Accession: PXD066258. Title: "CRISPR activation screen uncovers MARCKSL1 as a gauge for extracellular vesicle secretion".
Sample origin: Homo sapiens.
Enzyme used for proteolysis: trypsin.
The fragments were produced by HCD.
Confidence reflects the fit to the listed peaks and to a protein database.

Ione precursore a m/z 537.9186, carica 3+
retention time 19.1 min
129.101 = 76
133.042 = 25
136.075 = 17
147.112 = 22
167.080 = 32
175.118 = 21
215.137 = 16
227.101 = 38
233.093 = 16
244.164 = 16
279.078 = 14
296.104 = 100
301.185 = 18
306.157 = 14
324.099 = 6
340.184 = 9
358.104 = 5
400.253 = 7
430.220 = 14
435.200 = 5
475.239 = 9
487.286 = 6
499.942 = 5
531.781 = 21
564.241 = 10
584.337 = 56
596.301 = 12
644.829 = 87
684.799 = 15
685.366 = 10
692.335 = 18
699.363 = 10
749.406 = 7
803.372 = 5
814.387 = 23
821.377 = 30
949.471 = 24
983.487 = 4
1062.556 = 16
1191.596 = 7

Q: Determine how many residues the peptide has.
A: 12 residues long.

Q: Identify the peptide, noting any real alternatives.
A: C[+57.0215]YPEIKEKEEMR - 0.99

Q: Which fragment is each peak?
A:
133.042  a1
136.075  imm Y
175.118  y1
227.101  internal PE
296.104  a2
306.157  y2
324.099  b2
340.184  internal PEI
430.220  y10+++
435.200  y3
475.239  y7++
531.781  y8++
564.241  y4
596.301  y9++
644.829  y10++
692.335  y5
803.372  y6-H2O
821.377  y6
949.471  y7
1062.556  y8
1191.596  y9